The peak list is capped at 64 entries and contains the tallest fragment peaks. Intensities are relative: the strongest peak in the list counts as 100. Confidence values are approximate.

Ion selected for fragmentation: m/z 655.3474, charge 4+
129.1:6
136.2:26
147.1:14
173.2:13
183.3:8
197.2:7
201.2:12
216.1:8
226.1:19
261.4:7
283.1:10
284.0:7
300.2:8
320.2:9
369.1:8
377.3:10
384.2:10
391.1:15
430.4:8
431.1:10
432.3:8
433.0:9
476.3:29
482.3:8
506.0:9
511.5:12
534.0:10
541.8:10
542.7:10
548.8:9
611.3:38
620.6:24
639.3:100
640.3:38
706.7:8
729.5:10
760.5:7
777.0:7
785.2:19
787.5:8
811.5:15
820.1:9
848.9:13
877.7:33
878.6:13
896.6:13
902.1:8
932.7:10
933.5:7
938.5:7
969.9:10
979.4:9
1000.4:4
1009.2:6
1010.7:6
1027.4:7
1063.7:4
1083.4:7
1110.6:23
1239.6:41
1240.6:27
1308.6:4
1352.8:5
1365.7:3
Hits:
1. RGVYYPQ(deam)GGASEIPYHIIQVLEK, probability 50%
2. RGVYYPQGGASEIPYHIIQVLEK via the M+1 peak, probability 40%
The 1 Da shift has two readings: isotope or deamidation.
Organism: Danio rerio
Ions assigned (best match):
129.1:6 n/a
136.2:26 immonium Y
147.1:14 y1
173.2:13 n/a
183.3:8 n/a
197.2:7 b2-NH3
201.2:12 n/a
216.1:8 n/a
226.1:19 n/a
261.4:7 n/a
283.1:10 n/a
284.0:7 n/a
300.2:8 n/a
320.2:9 b5 2+
369.1:8 n/a
377.3:10 n/a
384.2:10 n/a
391.1:15 n/a
430.4:8 n/a
431.1:10 n/a
432.3:8 n/a
433.0:9 n/a
476.3:29 b4
482.3:8 n/a
506.0:9 n/a
511.5:12 n/a
534.0:10 n/a
541.8:10 n/a
542.7:10 n/a
548.8:9 n/a
611.3:38 a5
620.6:24 y10 2+
639.3:100 b5
640.3:38 b5 isotope
706.7:8 n/a
729.5:10 y6
760.5:7 n/a
777.0:7 n/a
785.2:19 y13 2+
787.5:8 n/a
811.5:15 b15-H2O 2+ or y14-H2O 2+
820.1:9 n/a
848.9:13 y15 2+
877.7:33 y16 2+
878.6:13 n/a
896.6:13 n/a
902.1:8 n/a
932.7:10 n/a
933.5:7 n/a
938.5:7 n/a
969.9:10 n/a
979.4:9 b9 or y8
1000.4:4 n/a
1009.2:6 n/a
1010.7:6 n/a
1027.4:7 n/a
1063.7:4 n/a
1083.4:7 n/a
1110.6:23 n/a
1239.6:41 y10
1240.6:27 y10 isotope
1308.6:4 n/a
1352.8:5 y11
1365.7:3 n/a

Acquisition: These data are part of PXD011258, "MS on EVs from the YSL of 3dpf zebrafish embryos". The specimen is from Danio rerio. Conditions of this sample: material: extracellular vesicles. The enzyme used for digestion was trypsin. Tandem mass spectra were obtained on LTQ Orbitrap by means of HCD fragmentation. Fragments were measured at unit resolution, so match them within 0.5 m/z.